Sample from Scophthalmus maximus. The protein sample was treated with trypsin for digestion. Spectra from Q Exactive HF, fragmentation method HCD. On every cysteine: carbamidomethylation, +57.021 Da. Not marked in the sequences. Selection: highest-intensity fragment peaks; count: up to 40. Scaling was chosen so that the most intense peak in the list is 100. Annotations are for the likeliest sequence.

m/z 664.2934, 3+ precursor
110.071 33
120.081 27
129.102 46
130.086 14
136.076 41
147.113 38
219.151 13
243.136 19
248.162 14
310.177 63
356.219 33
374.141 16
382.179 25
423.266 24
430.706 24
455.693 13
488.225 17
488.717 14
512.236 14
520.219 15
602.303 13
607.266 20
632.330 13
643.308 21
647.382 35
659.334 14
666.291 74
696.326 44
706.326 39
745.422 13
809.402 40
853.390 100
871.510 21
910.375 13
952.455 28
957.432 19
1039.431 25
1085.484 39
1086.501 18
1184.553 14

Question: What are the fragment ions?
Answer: 147.113 [y1 +K] | 248.162 [y2 +T] | 607.266 [y5 +DDE] | 706.326 [y6 +V] | 853.390 [y7 +F] | 952.455 [y8 +V] | 666.291 [b5] | 382.179 [b6++ +P] | 910.375 [b7 +M[+15.9949]] | 455.693 [b7++] | 1039.431 [b8 +E] | 520.219 [b8++] | 129.102 [y1-H2O] | 130.086 [y1-NH3] | 374.141 [internal-PM[+15.9949]E] | 120.081 [imm F]

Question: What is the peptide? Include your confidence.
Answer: KFM[+15.9949]QDPM[+15.9949]EVFVDDETK - probable
Another precursor seems to contribute: LVDHVYDDQVIDSM[+15.9949]TVK/3 at m/z 664.99, with 696.326 [y6] | 957.432 [b8] | 1085.484 [b9] | 1184.553 [b10]